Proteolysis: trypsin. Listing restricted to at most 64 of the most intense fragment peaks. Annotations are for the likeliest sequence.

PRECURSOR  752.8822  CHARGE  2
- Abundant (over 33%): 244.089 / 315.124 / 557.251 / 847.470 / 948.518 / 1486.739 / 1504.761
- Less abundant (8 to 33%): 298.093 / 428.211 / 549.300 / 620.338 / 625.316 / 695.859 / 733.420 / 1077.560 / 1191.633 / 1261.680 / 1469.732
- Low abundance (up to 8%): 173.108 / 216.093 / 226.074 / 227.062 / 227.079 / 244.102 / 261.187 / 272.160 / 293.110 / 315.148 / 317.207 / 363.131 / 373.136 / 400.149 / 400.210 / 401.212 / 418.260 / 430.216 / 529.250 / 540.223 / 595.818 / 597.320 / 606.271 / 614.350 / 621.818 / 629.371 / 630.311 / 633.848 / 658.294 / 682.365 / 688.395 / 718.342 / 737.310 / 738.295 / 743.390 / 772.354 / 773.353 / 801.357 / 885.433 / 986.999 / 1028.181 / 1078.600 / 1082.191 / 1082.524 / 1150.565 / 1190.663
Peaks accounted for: 418.260 (y4) | 549.300 (y5 +M) | 620.338 (y6 +A) | 733.420 (y7 +L) | 847.470 (y8 +N) | 948.518 (y9 +T) | 1077.560 (y10 +E) | 1190.663 (y11 +L) | 595.818 (y11^2) | 1261.680 (y12 +A) | 695.859 (y13^2 +E) | 244.089 (b2 +NE) | 315.124 (b3 +A) | 428.211 (b4 +L) | 557.251 (b5 +E) | 658.294 (b6 +T) | 772.354 (b7 +N) | 885.433 (b8 +L) | 227.062 (b2-NH3) | 540.223 (b5-NH3) | 216.093 (a2) | 1504.761 (parent) | 272.160 (int(TGL))
Sequence: NEALETNLAMTGLK
Estimated confidence: 99%
Could also be: nothing close
PTMs: none
Elemental formula: C63H109N17O23S
Monoisotopic mass: 1503.7603 Da
Precursor error: -6.9 ppm
Intensity explained: 66%
Bonds covered: 10 of 13
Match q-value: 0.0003
Peptide ends: one end was not made by the enzyme